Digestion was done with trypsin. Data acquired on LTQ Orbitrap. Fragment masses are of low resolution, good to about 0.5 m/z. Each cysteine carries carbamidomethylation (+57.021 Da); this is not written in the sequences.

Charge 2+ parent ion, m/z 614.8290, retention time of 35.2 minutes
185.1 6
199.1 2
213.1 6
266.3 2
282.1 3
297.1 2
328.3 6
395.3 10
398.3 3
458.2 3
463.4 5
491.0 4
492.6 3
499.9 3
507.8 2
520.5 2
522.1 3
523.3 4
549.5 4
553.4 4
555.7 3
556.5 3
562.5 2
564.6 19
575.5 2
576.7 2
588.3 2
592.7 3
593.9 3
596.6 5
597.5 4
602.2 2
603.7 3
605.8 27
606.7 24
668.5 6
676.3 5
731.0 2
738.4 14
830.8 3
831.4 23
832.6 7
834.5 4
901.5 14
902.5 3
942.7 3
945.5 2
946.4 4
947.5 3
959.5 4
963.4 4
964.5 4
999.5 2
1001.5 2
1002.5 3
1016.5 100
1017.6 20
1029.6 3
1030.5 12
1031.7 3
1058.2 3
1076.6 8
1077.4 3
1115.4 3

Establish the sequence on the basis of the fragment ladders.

Precursor: m/z 614.8290; charge: 2+; neutral mass: 1227.643 Da.

y ladder as read from the C-terminus, with water plus a proton (19.018) as the base:
y? 282.1: +263.1 = a gap, not read here
y? 395.3: +113.2 = L/I
y? 523.3: +128.0 = K/Q
y? 738.4: +215.1 = a gap that fits K/Q + S, or N + T (order open)
y? 901.5: +163.1 = Y
y? 1016.5: +115.0 = D
Intact peptide (MH+) less the final y ion: 212.2 = a gap that fits D + P, or L/I + V (order open)

b ladder, starting at 1.007 for a proton, read from the N-terminus:
b2 213.1: +212.1 = a gap that fits D + P, or L/I + V (order open)
b3 328.3: +115.2 = D
b? 834.5: +506.2 = a gap, not read here
b? 1076.6: +242.1 = a gap that fits E + L/I, or K/Q + N (order open)
Subtract the last b ion from the whole peptide (MH+, less water): 134.0 = a gap, not read here

The complement of y 282.1 lies 129.0 from b 1076.6: E

Partial sequence: <212.1>DY<215.1>(K/Q)LE<134.0>. L is written for L/I.

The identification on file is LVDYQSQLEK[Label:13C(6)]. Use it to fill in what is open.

212.1 = LV (calculated 212.152)
215.1 = QS (calculated 215.091)
134.0 = K[Label:13C(6)] (calculated 134.115)
Peptide mass: 1227.644 Da (calculated).

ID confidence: 0.99
Ion assignments: a2 = 185.1 | b2 = 213.1 | y2 = 282.1 | b3 = 328.3 | y3 = 395.3 | a4 = 463.4 | y4 = 523.3 | b5-NH3 = 602.2 | precursor-H2O^2 = 605.8 | y6 = 738.4 | b7 = 834.5 | y7 = 901.5 | y7 iso1 = 902.5 | y8-NH3 = 999.5 | y8 = 1016.5 | y8 iso1 = 1017.6 | b9 = 1076.6 | b9 iso1 = 1077.4